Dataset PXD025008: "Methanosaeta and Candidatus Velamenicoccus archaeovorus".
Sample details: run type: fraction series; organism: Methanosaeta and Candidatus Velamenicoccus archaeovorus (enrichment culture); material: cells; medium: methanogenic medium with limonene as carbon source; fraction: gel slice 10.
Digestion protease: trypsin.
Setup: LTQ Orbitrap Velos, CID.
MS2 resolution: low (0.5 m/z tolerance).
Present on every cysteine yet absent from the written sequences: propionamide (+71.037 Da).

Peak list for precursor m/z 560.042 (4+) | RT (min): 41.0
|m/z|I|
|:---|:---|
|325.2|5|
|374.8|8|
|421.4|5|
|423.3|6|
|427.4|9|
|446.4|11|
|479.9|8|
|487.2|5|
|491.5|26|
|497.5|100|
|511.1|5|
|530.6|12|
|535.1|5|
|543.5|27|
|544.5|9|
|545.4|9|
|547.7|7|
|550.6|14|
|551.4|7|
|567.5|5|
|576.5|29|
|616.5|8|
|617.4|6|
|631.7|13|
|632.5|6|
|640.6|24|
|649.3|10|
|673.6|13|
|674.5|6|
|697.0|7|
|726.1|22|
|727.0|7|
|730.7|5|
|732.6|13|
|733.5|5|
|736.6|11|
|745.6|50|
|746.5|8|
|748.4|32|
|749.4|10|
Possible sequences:
1. KNM[+15.9949]MQVPLQGTTIPHDVVGR (confidence 55%)
2. KNMM[+15.9949]QVPLQGTTIPHDVVGR (confidence 45%)
Measured neutral mass: 2236.139 Da
Ion assignments (best match):
497.5: y14+++ or y9++
745.6: y14++
748.4: b6
576.5: y11++
640.6: y12++
673.6: b12++
530.6: y15+++
749.4: b6 iso1
649.3: b5
545.4: y5
427.4: y12+++
479.9: b8++
374.8: b6++
697.0: y13++
423.3: b7++
325.2: b5++